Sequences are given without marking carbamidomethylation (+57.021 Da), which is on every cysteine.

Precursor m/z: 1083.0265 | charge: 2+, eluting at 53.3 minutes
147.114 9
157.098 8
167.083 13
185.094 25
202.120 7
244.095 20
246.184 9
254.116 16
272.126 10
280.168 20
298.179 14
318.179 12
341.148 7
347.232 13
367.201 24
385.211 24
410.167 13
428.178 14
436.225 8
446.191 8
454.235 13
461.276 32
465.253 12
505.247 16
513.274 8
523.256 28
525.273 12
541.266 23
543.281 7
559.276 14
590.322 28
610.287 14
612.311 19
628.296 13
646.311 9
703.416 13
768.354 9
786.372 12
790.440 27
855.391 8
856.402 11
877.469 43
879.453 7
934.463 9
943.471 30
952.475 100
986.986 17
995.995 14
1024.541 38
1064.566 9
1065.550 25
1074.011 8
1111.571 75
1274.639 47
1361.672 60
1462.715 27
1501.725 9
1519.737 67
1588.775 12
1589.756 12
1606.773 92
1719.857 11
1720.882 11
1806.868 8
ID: SSSPSLSGTSYSFSSLENTVK 99%
Mods: none
Molecular formula: C92H145N23O37
Matched intensity: 78%
Order not fixed by the main ion series: P4-S5, S15-L16
Assigned peaks: 147.114: y1; 246.184: y2; 347.232: y3; 461.276: y4; 590.322: y5; 790.440: y7; 877.469: y8; 1024.541: y9; 1111.571: y10; 1274.639: y11; 1361.672: y12; 1462.715: y13; 1519.737: y14; 1606.773: y15; 1719.857: y16; 952.475: y18²⁺; 995.995: y19²⁺; 446.191: b5; 559.276: b6; 646.311: b7; 1501.725: y14-H2O; 1588.775: y15-H2O; 1589.756: y15-NH3; 943.471: y18-H2O²⁺; 986.986: y19-H2O²⁺; 244.095: b3-H2O; 341.148: b4-H2O; 428.178: b5-H2O; 541.266: b6-H2O; 628.296: b7-H2O; 786.372: b9-H2O; 1074.011: precursor-H2O²⁺; 157.098: int(SP-CO); 167.083: int(SP-H2O); 185.094: int(SP); 254.116: int(SSP-H2O); 272.126: int(SSP); 280.168: int(PSL-H2O); 298.179: int(PSL); 385.211: int(SPSL); 543.281: int(PSLSGT)

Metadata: The origin of the sample is Homo sapiens. Fragmentation mode: HCD.